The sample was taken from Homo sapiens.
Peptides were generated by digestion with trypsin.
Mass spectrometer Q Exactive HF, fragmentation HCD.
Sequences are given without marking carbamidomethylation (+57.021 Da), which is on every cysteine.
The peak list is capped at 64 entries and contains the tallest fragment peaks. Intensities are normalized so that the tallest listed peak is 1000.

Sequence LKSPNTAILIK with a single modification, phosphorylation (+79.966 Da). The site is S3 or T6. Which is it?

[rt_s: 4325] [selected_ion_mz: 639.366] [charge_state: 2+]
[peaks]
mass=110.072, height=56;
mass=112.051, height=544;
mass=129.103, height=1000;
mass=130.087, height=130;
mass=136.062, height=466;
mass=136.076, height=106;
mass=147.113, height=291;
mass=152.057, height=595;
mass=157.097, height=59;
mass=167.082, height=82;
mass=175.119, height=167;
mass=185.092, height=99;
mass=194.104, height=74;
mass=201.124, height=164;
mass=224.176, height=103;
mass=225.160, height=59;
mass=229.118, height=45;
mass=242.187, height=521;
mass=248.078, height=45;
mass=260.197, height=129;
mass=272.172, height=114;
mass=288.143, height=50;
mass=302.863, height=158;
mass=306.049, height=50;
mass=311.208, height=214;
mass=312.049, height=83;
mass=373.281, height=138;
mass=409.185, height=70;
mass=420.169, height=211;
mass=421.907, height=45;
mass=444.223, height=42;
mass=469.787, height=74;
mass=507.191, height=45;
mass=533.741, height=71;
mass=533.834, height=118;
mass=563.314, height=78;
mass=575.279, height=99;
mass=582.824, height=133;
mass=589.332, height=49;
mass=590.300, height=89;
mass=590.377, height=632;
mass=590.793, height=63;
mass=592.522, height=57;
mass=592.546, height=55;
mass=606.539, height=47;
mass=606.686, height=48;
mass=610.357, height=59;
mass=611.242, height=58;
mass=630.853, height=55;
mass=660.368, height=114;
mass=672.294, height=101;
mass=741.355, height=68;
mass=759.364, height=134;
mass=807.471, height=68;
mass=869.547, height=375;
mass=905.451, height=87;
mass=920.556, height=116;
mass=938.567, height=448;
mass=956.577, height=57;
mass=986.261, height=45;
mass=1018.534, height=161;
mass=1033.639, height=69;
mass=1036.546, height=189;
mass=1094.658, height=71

Site assignment: S3 (LKS[Phospho]PNTAILIK). The fragment evidence, b3 at 409.185 and y8 at 869.547, agrees with S3 but not with T6.

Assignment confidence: 99%
Assigned peaks: 147.113 [y1], 260.197 [y2], 373.281 [y3], 869.547 [y8], 1036.546 [y9], 582.824 [y10^2], 242.187 [b2], 409.185 [b3], 905.451 [b8], 1018.534 [b9], 129.103 [y1-H2O], 130.087 [y1-NH3], 938.567 [y9-H3PO4], 469.787 [y9-H3PO4^2], 533.834 [y10-H3PO4^2], 224.176 [b2-H2O], 225.160 [b2-NH3], 311.208 [b3-H3PO4], 807.471 [b8-H3PO4], 444.223 [b8-H2O^2], 920.556 [b9-H3PO4], 1033.639 [b10-H3PO4], 590.377 [p-H3PO4^2], 630.853 [p-NH3^2], 610.357 [internal PNTAIL]